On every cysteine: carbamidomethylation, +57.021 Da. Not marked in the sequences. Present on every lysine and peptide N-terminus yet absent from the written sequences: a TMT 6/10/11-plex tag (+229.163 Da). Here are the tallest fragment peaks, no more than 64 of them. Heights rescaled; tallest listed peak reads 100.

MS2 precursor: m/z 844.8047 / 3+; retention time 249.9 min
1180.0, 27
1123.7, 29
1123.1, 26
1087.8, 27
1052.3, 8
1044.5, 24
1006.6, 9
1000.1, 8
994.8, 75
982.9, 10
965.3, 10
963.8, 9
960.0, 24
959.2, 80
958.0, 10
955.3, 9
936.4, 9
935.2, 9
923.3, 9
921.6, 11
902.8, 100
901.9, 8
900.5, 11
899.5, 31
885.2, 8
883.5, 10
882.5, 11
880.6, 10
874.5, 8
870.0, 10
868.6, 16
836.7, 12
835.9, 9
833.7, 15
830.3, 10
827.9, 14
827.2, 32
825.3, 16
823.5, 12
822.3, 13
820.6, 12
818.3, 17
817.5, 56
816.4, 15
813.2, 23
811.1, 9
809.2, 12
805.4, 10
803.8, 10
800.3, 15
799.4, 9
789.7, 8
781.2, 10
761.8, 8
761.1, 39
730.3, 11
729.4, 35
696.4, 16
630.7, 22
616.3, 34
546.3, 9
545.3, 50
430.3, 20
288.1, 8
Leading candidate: M(+15.99)VNNLGGLSFLELGIIADAAIR - 90%
PTMs: oxidation on M1; Elemental formula: C110[13C]4H191N28[15N]O33S; Error: -2.4 ppm; Explained intensity: 56%; Source protein: Triokinase/FMN cyclase (Tkfc, Q4KLZ6); Taxon: Rattus norvegicus; Precursor neutral mass: 2531.392 Da; Specificity: one end was not made by the enzyme; Order taken from the database: M1-G6, G7-L8, S9-L11, G14-I15, I21-R22
Assigned peaks:
y2 288.1
y4 430.3
y5 545.3
y5 13C 546.3
y6 616.3
b11++ 696.4
y7 729.4
y7 13C 730.3
b12++ 761.1
b5-H2O 799.4
b13++ 817.5
y16++ 830.3
b6 874.5
y9 899.5
y9 13C 900.5
b15++ 902.8
b16++ 959.2
b17++ 994.8
b8 1044.5
b18++ 1052.3
b19++ 1087.8
b20++ 1123.1

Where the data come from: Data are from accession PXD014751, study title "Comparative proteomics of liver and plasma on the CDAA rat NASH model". Sampled organism(s): Rattus norvegicus. Liver homogenised, or plasma depleted of six abundant proteins; SDS denaturation, TCEP/iodoacetamide, acetone precipitation, trypsin/LysC digest, TMT labelling, high-pH reversed-phase fractionation into 8 fractions; nanoLC C18 75 cm, Orbitrap Fusion Lumos SPS-MS3. Experimental condition: strain: Han Wistar (RjHan:WI); time: 12 weeks on diet; diet: CDAA and CSAA animals mixed in one TMT plex. Proteins were proteolysed with trypsin. Spectra were recorded on Orbitrap Fusion Lumos using CID fragmentation. Fragments were measured at unit resolution, so match them within 0.5 m/z.